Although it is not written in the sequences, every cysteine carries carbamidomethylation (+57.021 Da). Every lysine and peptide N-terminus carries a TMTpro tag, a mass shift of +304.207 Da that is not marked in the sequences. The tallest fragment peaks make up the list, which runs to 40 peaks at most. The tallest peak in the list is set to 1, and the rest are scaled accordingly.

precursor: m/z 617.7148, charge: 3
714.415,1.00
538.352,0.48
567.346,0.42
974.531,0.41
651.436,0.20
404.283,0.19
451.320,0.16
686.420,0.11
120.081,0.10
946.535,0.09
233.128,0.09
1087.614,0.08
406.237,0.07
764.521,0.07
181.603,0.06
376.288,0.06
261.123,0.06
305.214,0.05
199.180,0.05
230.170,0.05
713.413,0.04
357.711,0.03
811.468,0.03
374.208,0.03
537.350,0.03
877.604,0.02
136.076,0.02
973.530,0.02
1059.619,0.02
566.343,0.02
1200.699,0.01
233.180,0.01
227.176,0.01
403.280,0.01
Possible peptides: {"VYFPYLLISK": "very strong"}
Calculated mass: 1850.1203 Da | Error: +1.2 ppm | Share of listed intensity explained: 92% | Cleavages seen: 9 of 9 | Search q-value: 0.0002 | Source protein: DNA polymerase delta catalytic subunit (Pold1, P52431) | Precursor neutral mass: 1850.123 Da | Residues whose order the peaks leave open: none
Labelled peaks: imm F (120.08) | imm Y (136.08) | int. LL-CO (199.18) | int. LL (227.18) | int. PY-CO (233.13) | int. PY (261.12) | intact tag (305.21) | int. PYL (374.21) | a1 (376.29) | b1 (404.28) | y1 (451.32) | y2 (538.35) | b2 (567.35) | y3 (651.44) | a3 (686.42) | b3 (714.42) | y4 (764.52) | b4 (811.47) | y5 (877.60) | a5 (946.54) | b5 (974.53) | a6 (1059.62) | b6 (1087.61) | b7 (1200.70)

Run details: Derived from Mus musculus. Recorded for this sample: multiplex: pooled TMTpro-16plex channels of mixed experimental conditions. Proteins were digested with trypsin. Measured on Orbitrap Eclipse (HCD).